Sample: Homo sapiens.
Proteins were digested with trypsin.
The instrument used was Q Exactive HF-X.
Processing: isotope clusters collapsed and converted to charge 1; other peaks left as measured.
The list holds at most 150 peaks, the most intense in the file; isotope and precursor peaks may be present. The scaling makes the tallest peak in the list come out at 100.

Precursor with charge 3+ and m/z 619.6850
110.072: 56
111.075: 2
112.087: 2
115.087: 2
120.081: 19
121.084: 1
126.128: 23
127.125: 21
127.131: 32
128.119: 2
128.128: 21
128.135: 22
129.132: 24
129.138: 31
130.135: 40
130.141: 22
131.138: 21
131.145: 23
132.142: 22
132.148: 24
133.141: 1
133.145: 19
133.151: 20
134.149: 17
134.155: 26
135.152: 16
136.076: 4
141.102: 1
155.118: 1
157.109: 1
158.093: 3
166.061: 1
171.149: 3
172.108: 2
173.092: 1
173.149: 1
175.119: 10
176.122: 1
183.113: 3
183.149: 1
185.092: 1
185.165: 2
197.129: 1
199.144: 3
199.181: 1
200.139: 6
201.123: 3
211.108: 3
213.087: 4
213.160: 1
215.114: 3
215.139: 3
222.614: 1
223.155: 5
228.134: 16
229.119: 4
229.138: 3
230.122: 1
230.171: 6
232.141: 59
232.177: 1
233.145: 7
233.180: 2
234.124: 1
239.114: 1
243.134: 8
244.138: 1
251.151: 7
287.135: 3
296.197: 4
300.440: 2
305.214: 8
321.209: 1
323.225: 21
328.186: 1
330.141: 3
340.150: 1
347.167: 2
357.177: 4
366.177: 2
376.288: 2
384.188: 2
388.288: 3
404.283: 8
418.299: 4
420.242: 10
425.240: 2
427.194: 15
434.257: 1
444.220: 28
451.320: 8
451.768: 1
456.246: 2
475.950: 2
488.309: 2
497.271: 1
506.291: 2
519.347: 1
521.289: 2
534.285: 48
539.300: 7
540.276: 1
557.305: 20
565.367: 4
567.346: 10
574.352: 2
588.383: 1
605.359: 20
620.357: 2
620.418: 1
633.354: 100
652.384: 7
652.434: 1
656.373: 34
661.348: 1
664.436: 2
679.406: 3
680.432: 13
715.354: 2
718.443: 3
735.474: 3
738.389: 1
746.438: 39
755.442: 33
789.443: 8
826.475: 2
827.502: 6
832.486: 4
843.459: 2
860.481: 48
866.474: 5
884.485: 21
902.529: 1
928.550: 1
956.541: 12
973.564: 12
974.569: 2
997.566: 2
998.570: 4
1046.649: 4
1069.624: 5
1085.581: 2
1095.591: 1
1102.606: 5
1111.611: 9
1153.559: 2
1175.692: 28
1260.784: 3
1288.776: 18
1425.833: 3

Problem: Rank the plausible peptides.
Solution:
1. (tmtpro)-DNVLNLEVVLPDGR (very strong)

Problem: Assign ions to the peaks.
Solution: y1+ 175.119, y2+ 232.141, y3+ 347.167, y4+ 444.220, y4++ 222.614, y5+ 557.305, y6+ 656.373, y7+ 755.442, y8+ 884.485, y9+ 997.566, y10+ 1111.611, b1+ 420.242, b2+ 534.285, b3+ 633.354, b4+ 746.438, b5+ 860.481, b6+ 973.564, b7+ 1102.606, y1-H2O+ 157.109, y1-NH3+ 158.093, y2-NH3+ 215.114, y3-NH3+ 330.141, y4-NH3+ 427.194, y5-H2O+ 539.300, y5-NH3+ 540.276, y8-H2O+ 866.474, b5-NH3+ 843.459, b6-NH3+ 956.541, b7-NH3+ 1085.581, a2+ 506.291, a3+ 605.359, a4+ 718.443, a5+ 832.486, internal VV-CO 171.149, internal PD-CO 185.092, internal VL-CO 185.165, internal VV 199.144, internal LN-CO 200.139, internal EV-CO 201.123, internal EV-H2O 211.108, internal PD 213.087, internal VL 213.160, internal LE-CO 215.139, internal LN 228.134, internal EV 229.119, internal LE 243.134, internal EVV 328.186, internal NLE 357.177, internal VLPD 425.240, internal NLEV 456.246, R-NH3 immonium 112.087, tag ion 305.214, tag reporter 126.128, tag reporter 127.125, tag reporter 127.131, tag reporter 128.128, tag reporter 128.135, tag reporter 129.132, tag reporter 129.138, tag reporter 130.135, tag reporter 130.141, tag reporter 131.138, tag reporter 131.145, tag reporter 132.142, tag reporter 132.148, tag reporter 133.141, tag reporter 133.145, tag reporter 133.151, tag reporter 134.149, tag reporter 134.155, tag reporter 135.152, y1+ iso1 176.122, internal LN iso1 229.138, internal EV iso1 230.122, y2+ iso1 233.145, internal LE iso1 244.138, b6+ iso1 974.569

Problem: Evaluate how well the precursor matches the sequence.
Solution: The theoretical value, m/z 619.6849, yields a relative error of +0.2 ppm.

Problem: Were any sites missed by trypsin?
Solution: There are none.